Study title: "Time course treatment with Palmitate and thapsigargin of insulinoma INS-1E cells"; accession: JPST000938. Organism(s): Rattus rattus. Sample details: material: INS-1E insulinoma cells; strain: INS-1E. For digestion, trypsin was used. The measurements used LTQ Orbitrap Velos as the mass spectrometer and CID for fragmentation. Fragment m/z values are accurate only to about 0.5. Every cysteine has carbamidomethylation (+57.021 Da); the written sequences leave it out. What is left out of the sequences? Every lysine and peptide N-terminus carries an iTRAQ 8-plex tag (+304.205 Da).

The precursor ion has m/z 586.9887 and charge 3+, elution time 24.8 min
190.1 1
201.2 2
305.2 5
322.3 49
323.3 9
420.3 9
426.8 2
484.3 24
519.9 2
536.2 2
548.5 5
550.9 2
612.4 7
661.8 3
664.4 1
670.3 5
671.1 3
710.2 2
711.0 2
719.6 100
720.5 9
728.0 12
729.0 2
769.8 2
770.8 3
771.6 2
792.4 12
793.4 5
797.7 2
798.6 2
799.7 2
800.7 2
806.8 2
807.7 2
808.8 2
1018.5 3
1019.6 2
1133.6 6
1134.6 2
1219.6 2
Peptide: DKDGAQVDFR
Chance of being right: 99%
Modifications: only the fixed ones
Molecular formula: C62[13C]14H123N21[15N]2O24
Monoisotopic mass: 1757.9522 Da
Protein: RNA binding motif protein 6 (Rbm6, A0A8I6A326)
Measured neutral mass: 1757.944 Da
Order not fixed by the main ion series: K2-D3, G4-A5, V7-D8, F9-R10
Peaks accounted for: 322.3 y(2), 536.2 y(4), 664.4 y(5), 792.4 y(7), 670.3 y(9)++, 420.3 b(1), 484.3 b(3)++, 548.5 b(5)++, 612.4 b(6)++, 719.6 b(8)++, 305.2 y(2)-NH3, 793.4 y(7) iso1